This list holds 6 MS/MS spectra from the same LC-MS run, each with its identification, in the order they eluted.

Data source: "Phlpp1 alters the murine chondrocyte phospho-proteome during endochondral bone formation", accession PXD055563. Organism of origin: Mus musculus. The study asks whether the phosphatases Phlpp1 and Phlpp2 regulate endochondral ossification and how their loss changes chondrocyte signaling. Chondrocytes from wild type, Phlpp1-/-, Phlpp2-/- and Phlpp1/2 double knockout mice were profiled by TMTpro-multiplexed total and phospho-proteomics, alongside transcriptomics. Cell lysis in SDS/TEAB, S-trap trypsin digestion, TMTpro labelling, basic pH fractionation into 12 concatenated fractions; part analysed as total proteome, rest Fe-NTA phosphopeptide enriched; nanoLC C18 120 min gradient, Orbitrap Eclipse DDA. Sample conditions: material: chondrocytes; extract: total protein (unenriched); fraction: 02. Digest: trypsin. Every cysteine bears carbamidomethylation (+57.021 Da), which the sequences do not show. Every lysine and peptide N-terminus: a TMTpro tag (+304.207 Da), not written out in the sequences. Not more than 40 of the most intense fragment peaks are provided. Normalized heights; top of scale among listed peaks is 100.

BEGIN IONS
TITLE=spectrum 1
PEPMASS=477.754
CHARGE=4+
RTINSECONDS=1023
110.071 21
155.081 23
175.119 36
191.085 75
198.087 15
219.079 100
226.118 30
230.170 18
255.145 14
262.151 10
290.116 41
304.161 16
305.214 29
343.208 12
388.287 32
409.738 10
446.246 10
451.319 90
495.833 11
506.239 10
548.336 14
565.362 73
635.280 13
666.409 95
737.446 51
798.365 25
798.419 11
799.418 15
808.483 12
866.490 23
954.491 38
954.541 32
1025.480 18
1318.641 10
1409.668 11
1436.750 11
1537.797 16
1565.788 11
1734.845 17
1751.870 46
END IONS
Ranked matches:
#1 REHRPPCAQEAPR | high
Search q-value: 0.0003; Taxon: Mus musculus
Labelled peaks: 175.12 [y1]; 305.21 [whole tag]; 866.49 [b4-NH3]; 110.07 [imm H]; 1025.48 [y9]; 1537.80 [a10]; 255.15 [y2-NH3]; 343.21 [y3]; 1565.79 [b10]; 1436.75 [b9]; 1318.64 [y11]

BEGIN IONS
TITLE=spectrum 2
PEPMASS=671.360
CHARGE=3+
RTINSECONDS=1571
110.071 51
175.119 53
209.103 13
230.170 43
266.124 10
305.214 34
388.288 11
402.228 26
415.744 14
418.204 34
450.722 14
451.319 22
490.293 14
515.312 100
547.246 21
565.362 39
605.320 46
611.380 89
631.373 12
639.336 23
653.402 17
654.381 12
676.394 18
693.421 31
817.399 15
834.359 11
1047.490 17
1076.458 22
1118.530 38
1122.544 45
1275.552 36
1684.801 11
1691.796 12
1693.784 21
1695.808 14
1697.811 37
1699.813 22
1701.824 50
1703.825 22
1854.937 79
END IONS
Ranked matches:
#1 KAQGGQASEEGADR | high
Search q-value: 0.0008; Taxon: Mus musculus
Labelled peaks: 175.12 [y1]; 1275.55 [y13]; 418.20 [y4]; 305.21 [whole tag]; 1076.46 [y11]; 547.25 [y5]; 834.36 [y8]

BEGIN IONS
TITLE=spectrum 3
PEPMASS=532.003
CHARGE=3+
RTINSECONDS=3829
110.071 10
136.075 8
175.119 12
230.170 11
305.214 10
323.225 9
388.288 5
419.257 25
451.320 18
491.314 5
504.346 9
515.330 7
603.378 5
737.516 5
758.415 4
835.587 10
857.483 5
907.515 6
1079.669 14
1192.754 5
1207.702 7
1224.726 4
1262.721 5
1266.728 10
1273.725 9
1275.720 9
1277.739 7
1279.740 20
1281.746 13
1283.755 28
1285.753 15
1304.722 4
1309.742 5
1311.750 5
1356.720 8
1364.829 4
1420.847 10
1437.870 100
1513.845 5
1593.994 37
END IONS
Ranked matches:
#1 KVNEILNR | high
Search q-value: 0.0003; Taxon: Mus musculus
Labelled peaks: 1593.99 [p]; 1079.67 [b4]; 175.12 [y1]; 305.21 [whole tag]; 515.33 [y4]; 1192.75 [b5]; 857.48 [y7]; 737.52 [b1]; 758.42 [y6]

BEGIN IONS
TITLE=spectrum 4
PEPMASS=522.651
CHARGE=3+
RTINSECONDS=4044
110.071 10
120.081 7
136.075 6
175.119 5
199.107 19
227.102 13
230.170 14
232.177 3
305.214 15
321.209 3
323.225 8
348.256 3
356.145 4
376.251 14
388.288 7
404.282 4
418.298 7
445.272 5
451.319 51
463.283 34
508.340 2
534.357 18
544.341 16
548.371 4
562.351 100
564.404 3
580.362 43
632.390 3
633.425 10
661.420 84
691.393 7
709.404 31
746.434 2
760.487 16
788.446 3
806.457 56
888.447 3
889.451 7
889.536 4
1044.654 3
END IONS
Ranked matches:
#1 ASVVVPEEK | very high
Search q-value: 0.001; Taxon: Mus musculus
Labelled peaks: 562.35 [b3]; 661.42 [b4]; 806.46 [y4]; 451.32 [y1]; 580.36 [y2]; 463.28 [b2]; 709.40 [y3]; 199.11 [int PE-CO]; 534.36 [a3]; 544.34 [b3-H2O]; 760.49 [b5]; 305.21 [whole tag]; 376.25 [b1]; 227.10 [int PE]; 633.43 [a4]; 691.39 [y3-H2O]; 445.27 [b2-H2O]; 356.15 [int PEE]; 348.26 [a1]; 788.45 [y4-H2O]

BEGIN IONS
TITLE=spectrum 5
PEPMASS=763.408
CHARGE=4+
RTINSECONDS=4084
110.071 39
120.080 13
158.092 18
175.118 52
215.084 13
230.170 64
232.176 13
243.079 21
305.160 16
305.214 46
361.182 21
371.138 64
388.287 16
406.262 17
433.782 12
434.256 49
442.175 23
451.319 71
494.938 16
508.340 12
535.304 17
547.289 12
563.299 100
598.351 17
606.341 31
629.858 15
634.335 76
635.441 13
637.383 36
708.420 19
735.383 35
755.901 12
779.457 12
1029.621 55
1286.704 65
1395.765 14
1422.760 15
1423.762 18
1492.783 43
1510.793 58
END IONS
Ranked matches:
#1 EKYPCHSFIGEESVAAGEK | very high
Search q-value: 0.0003; Taxon: Mus musculus
Labelled peaks: 451.32 [y1]; 1286.70 [b5]; 1510.79 [b7]; 1029.62 [b3]; 434.26 [b1]; 305.21 [whole tag]; 1492.78 [b7-H2O]; 110.07 [imm H]; 637.38 [y3]; 708.42 [y4]; 1423.76 [b6]; 406.26 [a1]; 1395.77 [a6]; 120.08 [imm F]; 779.46 [y5]; 433.78 [b2++]; 755.90 [b7++]

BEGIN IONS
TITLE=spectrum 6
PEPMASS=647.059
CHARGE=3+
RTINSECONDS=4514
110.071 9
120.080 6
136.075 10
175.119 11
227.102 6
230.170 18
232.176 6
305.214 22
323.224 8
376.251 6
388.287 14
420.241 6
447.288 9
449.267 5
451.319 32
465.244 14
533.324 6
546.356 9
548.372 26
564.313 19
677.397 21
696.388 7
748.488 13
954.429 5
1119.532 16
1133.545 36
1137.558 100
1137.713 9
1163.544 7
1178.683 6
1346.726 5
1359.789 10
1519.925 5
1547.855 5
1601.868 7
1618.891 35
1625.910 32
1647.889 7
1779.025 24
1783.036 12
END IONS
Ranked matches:
#1 DLYIRPNIAQK | high
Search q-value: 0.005
Labelled peaks: 451.32 [y1]; 305.21 [whole tag]; 136.08 [imm Y]; 696.39 [b3]; 533.32 [b2]; 420.24 [b1]; 1519.93 [y10]